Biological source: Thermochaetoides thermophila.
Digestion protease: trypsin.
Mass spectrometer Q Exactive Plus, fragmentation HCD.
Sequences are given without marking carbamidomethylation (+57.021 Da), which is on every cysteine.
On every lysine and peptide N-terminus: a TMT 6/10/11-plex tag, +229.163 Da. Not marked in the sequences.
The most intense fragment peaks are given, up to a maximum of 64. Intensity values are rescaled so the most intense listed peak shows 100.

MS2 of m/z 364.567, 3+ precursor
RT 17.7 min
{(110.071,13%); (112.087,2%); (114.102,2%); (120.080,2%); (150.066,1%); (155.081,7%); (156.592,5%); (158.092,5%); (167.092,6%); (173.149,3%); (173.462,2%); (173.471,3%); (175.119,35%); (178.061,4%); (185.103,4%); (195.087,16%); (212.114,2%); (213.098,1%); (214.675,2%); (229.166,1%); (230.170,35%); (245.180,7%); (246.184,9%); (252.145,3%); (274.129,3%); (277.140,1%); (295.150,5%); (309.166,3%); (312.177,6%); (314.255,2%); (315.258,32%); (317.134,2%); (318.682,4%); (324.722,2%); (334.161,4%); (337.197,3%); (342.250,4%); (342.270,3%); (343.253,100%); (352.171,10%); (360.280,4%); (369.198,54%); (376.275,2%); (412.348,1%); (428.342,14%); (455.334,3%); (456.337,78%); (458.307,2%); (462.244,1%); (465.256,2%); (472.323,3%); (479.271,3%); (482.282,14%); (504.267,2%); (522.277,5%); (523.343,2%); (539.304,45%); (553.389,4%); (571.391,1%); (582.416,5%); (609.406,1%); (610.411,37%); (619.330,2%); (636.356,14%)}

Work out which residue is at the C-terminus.
Arginine, i.e. R.

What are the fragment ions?
immonium H = 110.071, immonium R-NH3 = 112.087, internal-PG = 155.081, y2^2+ = 156.592, y1-NH3 = 158.092, internal-GH-CO = 167.092, y1 = 175.119, y3^2+ = 185.103, internal-GH = 195.087, cleaved tag = 230.170, y2-NH3 = 295.150, y2 = 312.177, a1 = 315.258, y6^2+ = 318.682, b1 = 343.253, y3-NH3 = 352.171, y3 = 369.198, a2 = 428.342, b2 = 456.337, internal-PGIGH = 462.244, y4-NH3 = 465.256, y4 = 482.282, y5-NH3 = 522.277, y5 = 539.304, b3 = 553.389, a4 = 582.416, b4 = 610.411, y6-NH3 = 619.330, y6 = 636.356

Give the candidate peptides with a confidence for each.
LIPGIGHR, almost certain, 99%

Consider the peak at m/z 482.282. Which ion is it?
It is y4 at m/z 482.282: the last 4 residues (IGHR), charge 1+.

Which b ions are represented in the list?
b1, b2, b3 and b4.

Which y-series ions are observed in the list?
y1, y2, y3, y4, y5 and y6.

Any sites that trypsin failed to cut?
The peptide contains none.